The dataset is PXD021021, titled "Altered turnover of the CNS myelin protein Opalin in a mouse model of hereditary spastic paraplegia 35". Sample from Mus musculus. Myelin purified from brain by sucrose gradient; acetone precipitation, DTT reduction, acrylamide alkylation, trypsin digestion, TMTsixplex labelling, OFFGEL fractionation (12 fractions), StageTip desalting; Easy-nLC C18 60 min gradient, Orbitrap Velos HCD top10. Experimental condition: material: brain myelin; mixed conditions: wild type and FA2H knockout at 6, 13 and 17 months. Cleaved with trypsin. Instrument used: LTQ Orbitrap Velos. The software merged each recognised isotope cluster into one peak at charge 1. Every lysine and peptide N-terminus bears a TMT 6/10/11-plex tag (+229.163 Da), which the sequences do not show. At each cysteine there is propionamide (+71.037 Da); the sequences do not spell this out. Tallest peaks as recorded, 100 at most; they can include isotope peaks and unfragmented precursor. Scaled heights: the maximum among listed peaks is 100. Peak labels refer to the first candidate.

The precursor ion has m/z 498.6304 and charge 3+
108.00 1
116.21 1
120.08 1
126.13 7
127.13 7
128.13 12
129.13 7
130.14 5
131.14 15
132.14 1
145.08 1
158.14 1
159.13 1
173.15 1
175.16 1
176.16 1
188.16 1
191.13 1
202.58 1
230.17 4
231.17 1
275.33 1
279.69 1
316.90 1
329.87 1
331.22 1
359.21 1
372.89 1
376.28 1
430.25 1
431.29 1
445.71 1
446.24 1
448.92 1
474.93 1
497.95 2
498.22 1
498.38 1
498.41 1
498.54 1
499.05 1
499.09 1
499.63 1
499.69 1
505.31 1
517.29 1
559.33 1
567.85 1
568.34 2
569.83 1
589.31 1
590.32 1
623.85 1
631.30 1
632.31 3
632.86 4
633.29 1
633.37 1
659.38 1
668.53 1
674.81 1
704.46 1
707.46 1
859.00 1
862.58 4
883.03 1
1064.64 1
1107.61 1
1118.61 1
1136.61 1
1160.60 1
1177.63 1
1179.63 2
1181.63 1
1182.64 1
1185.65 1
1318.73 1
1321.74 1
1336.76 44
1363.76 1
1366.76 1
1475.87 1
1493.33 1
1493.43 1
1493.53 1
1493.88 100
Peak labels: 126.13 is reporter; 127.13 is reporter; 128.13 is reporter; 129.13 is reporter; 130.14 is reporter; 131.14 is reporter; 132.14 is reporter iso1; 230.17 is intact tag; 231.17 is intact tag iso1; 331.22 is a1; 359.21 is b1; 376.28 is y1; 430.25 is b2; 505.31 is y2; 517.29 is b3; 559.33 is y6-H2O 2+; 568.34 is y6 2+; 632.31 is b4; 862.58 is y3; 1064.64 is y5; 1118.61 is b6; 1493.88 is precursor
Rank 1: EASDKEK (confidence 90%)
Molecular formula: C56[13C]12H115N12[15N]3O21 | Calculated monoisotopic mass: 1492.8706 Da | Precursor mass error: -0.8 ppm | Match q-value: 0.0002 | Precursor neutral mass: 1492.869 Da | Residues the ladder does not order: none